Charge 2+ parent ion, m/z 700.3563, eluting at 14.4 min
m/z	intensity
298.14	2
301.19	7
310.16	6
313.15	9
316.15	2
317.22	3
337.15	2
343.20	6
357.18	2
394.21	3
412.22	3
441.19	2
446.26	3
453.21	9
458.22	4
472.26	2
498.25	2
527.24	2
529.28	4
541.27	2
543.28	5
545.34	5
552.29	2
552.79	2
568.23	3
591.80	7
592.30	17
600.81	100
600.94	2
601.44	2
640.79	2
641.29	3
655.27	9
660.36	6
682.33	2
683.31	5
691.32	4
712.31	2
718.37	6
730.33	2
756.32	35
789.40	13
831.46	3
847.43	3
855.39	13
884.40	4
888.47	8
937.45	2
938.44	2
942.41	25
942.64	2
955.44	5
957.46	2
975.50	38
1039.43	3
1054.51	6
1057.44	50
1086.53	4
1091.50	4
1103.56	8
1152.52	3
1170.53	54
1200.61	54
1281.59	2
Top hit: AQPQSVEDVEAVK, confident
PTMs: none; Elemental formula: C59H98N16O23; Share of listed intensity explained: 49%; Residues the ladder does not order: A1-Q2, A11-K13
Labelled peaks: 298.14 = int(SVE-H2O); 313.15 = int(PQS); 316.15 = int(SVE); 317.22 = y3+; 412.22 = int(PQSV); 446.26 = y4+; 543.28 = y10-H2O++; 552.29 = y10++; 552.79 = y10++ isotope; 591.80 = y11-H2O++; 592.30 = y11-NH3++; 600.81 = y11++; 660.36 = y6+; 789.40 = y7+; 855.39 = b8+; 888.47 = y8+; 975.50 = y9+; 1086.53 = y10-NH3+; 1103.56 = y10+; 1200.61 = y11+
Probably co-isolated: TQIDSVTSDYDR/2 at m/z 700.32, with 343.20 = b3+; 453.21 = y3+; 458.22 = b4+; 568.23 = y4+; 655.27 = y5+; 756.32 = y6+; 942.41 = y8+; 1057.44 = y9+; 1170.53 = y10+

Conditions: Species of origin: Myxococcus xanthus. The digestion used trypsin. Fragment spectra were generated by HCD and measured on Orbitrap Exploris 480.